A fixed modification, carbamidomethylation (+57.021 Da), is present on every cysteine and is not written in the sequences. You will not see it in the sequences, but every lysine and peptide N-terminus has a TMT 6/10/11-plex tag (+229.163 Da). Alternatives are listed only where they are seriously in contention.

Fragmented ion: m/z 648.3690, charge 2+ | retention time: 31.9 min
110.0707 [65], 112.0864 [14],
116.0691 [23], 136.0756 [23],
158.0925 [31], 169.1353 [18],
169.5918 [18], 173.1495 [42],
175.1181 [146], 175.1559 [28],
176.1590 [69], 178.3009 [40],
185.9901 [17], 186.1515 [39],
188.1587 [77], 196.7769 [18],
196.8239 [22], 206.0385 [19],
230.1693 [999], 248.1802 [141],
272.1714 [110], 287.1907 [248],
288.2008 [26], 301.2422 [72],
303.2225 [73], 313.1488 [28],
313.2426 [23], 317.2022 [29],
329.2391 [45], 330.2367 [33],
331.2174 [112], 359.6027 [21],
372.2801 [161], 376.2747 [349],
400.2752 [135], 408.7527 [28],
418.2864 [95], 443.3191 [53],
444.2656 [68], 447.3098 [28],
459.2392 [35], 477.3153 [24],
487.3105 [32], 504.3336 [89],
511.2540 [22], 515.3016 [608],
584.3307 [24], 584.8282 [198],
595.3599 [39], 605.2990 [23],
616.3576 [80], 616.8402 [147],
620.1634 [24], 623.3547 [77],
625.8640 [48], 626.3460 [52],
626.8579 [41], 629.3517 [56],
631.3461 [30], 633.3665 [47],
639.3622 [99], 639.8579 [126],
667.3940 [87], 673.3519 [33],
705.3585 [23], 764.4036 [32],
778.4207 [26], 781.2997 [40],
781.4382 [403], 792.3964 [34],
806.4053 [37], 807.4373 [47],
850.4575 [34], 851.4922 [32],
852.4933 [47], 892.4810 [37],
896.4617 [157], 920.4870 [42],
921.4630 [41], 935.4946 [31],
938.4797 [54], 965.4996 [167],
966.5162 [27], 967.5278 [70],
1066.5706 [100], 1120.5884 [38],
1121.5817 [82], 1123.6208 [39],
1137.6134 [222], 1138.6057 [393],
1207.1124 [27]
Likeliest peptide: GIN[+0.9840]NYQK
Confidence: 99%
Cleavages seen: 6 of 6
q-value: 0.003
Peak assignments:
376.27  y1
504.33  y2
667.39  y3
781.44  y4
896.46  y5
287.19  b1
400.28  b2
515.30  b3
764.40  y4-NH3
372.28  a2
487.31  a3
639.36  prec-H2O^2+
639.86  prec-NH3^2+
136.08  imm Y
230.17  tag ion

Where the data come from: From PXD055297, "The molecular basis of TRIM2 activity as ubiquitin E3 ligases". Species listed for the study: Homo sapiens and Mus musculus. Experimental condition: method: TMT isobaric labelling, high pH reversed-phase fractionation, nanoLC-MS/MS DDA; fraction: fraction 11. Peptides were produced with trypsin as the protease. MS2 fragmentation method: HCD.